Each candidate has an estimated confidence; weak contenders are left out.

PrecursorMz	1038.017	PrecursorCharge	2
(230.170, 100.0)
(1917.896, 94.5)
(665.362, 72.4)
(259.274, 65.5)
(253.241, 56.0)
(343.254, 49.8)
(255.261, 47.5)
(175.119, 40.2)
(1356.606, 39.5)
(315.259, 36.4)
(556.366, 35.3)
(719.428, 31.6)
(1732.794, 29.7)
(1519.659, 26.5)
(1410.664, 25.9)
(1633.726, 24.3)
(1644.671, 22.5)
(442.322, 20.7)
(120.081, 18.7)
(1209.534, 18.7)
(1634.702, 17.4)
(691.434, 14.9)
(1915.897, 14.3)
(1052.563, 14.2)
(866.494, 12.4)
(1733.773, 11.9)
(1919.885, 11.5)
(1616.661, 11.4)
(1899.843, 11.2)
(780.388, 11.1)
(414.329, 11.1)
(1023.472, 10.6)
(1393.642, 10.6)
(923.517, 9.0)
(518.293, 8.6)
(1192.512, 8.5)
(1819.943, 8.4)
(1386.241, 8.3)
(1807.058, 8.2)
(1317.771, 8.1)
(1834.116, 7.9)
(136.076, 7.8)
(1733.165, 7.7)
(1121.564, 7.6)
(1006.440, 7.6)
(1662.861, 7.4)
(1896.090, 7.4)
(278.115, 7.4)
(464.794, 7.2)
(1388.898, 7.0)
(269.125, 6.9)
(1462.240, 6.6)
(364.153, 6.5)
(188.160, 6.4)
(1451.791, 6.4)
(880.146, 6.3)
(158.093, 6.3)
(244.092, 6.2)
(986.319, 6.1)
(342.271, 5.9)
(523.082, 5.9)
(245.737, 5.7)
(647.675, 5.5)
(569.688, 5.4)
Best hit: [+229.1629]-LVNYFGENEDFTIER
ID confidence: 99%
Other candidates: nothing close
PTMs: a TMT 6/10/11-plex tag on the N-terminus; Intensity explained: 58%; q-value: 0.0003; Precursor neutral mass: 2074.019 Da
Annotated peaks:
imm. F: 120.081
imm. Y: 136.076
y1-17: 158.093
y1: 175.119
intact tag: 230.170
int(EN): 244.092
int(NY): 278.115
a1: 315.259
b1: 343.254
int(DFT): 364.153
a2: 414.329
b2: 442.322
y4: 518.293
b3: 556.366
y5: 665.362
a4: 691.434
b4: 719.428
y6: 780.388
b5: 866.494
b6: 923.517
y8-17: 1006.440
y8: 1023.472
b7: 1052.563
y10-17: 1192.512
y10: 1209.534
y11: 1356.606
b10-17: 1393.642
b10: 1410.664
y12: 1519.659
y13: 1633.726
y14: 1732.794

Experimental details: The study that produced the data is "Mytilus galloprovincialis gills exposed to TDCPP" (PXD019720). Sample organism: Mytilus galloprovincialis. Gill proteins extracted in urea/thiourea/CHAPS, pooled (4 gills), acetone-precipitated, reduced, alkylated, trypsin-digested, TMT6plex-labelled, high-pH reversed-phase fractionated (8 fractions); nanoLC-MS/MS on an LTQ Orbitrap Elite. Sample details: run type: fraction series; material: gills; mixed conditions: control, solvent control (acetone) and TDCPP 10 µg/L at 7 and 28 days; extract: high pH reversed-phase peptide fraction; fraction: fraction 4. Cleavage enzyme: trypsin. Mass spectrometer: LTQ Orbitrap Elite.